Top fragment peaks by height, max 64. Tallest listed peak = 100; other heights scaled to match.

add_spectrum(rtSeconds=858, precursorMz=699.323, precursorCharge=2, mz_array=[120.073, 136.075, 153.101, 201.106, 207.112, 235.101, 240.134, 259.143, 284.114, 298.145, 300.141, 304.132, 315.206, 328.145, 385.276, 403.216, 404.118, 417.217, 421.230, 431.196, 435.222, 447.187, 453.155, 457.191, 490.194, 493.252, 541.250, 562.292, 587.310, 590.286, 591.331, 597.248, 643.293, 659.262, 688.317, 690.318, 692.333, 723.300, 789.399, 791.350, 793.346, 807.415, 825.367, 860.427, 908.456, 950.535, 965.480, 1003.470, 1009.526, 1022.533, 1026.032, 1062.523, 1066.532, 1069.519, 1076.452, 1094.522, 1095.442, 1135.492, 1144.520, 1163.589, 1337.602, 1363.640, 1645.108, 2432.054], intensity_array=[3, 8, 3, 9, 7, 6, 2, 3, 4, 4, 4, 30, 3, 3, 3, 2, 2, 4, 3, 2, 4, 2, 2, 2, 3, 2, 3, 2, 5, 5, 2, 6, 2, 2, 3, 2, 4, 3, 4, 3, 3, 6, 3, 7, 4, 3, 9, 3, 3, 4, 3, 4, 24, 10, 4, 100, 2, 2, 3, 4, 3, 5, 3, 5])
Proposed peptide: SFTVRTDTGEPMG
Match confidence: 0.99
Theoretical neutral mass: 1396.6293 Da
Source protein: Heat shock protein HSP 90-alpha (HSP90AA1, P07900)
Location: 169-181
Order not shown by the fragments: S1-F2, T6-D7, P11-G13
Peak annotations:
m/z 207.11: a2
m/z 235.10: b2
m/z 304.13: y3
m/z 417.22: b4-H2O
m/z 435.22: b4
m/z 490.19: y5
m/z 591.33: b5
m/z 690.32: parent-H2O++
m/z 789.40: b7-H2O
m/z 807.42: b7
m/z 908.46: b8
m/z 965.48: b9
m/z 1062.52: y10
m/z 1066.53: a10
m/z 1094.52: b10
m/z 1163.59: y11

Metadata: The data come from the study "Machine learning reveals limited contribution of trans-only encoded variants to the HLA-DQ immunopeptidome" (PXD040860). In terms of species, the sample is from Homo sapiens. HLA-DQ-bound peptides were purified with an HLA-DQ-specific antibody from 16 HLA-homozygous B lymphoblastoid cell lines covering 14 frequent HLA-DQ molecules. The data were used to train and evaluate a peptide presentation predictor and to test whether trans-only HLA-DQ alpha/beta variants contribute to the HLA-DQ immunopeptidome. Each cell line's eluate was fractionated by reversed-phase HPLC, and each fraction was run separately. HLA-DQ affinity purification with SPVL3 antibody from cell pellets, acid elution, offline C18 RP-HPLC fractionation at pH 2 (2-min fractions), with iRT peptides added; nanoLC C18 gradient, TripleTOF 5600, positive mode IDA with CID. Sample conditions: run type: fraction series; strain: IHW09093; material: HLA-homozygous B lymphoblastoid cells; medium: RPMI with 15% fetal bovine serum and sodium pyruvate; extract: HLA-DQ-bound peptides (SPVL3 antibody affinity eluate); fraction: RP-HPLC fraction 19. Take into account that no protease digestion was applied to these peptides. The instrument was TripleTOF 5600.